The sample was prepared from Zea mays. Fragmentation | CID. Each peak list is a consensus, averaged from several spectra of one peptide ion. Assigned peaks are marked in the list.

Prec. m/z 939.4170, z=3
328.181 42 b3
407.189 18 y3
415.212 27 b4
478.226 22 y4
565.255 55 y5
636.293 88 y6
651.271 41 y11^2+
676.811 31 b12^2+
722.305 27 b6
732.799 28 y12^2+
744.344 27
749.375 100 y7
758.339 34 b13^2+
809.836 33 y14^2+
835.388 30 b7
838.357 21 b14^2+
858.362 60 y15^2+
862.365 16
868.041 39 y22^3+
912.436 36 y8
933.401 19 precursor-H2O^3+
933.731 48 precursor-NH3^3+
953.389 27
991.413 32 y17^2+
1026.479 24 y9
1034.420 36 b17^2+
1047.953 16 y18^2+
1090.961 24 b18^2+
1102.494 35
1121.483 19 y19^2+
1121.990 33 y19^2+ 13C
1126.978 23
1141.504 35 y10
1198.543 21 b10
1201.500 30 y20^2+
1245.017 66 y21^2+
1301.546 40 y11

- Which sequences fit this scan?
  - DVISC(+57.02)FIHEPPGYC(+57.02)DNYLASAMEK: 0.99